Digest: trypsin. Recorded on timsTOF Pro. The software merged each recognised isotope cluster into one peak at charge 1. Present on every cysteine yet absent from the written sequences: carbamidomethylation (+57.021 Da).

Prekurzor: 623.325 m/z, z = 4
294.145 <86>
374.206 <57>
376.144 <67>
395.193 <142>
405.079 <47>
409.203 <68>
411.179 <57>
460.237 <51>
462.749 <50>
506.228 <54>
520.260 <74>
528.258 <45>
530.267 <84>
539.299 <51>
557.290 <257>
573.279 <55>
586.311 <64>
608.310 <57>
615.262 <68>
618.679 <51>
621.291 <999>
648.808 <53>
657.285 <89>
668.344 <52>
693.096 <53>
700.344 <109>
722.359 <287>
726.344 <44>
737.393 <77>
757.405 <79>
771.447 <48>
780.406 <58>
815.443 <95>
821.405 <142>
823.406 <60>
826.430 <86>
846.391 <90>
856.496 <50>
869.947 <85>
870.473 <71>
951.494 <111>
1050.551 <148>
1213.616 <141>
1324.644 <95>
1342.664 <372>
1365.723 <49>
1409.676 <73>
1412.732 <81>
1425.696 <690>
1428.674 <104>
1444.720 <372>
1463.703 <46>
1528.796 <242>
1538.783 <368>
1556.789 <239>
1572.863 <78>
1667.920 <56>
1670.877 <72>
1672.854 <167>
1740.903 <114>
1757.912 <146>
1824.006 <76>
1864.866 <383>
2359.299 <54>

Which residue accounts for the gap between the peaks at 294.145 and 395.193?
That is a gap of 101.048, so it matches threonine (T) (residue mass 101.048).

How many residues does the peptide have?
21 amino acid residues.

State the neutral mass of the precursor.
The value is 2489.271 Da, the product of (m/z − 1.00728) and 4.

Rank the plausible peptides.
1. KLDDTIQHVYETLLSIPETM[Oxidation]K (0.99)

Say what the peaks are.
y2 = 294.145; y3 = 395.193; y4-CH4SO = 460.237; y4-H2O = 506.228; internal-QHVY = 528.258; b14+++ = 557.290; b5 = 573.279; b15+++ = 586.311; y5 = 621.291; b12++ = 722.359; y7-CH4SO = 757.405; y7 = 821.405; b14-H2O++ = 826.430; b15-H2O++ = 869.947; b8 = 951.494; b9 = 1050.551; b10 = 1213.616; b11-H2O = 1324.644; b11 = 1342.664; b12-H2O = 1425.696; a13 = 1528.796; b13-H2O = 1538.783; b13 = 1556.789; y15-CH4SO = 1740.903

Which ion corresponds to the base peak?
At m/z 621.291: y5, corresponding to the last 5 residues (PETMK), charge 1+.

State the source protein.
Sperm-associated antigen 5 (Spag5, Q7TME2), residues 1132 to 1152.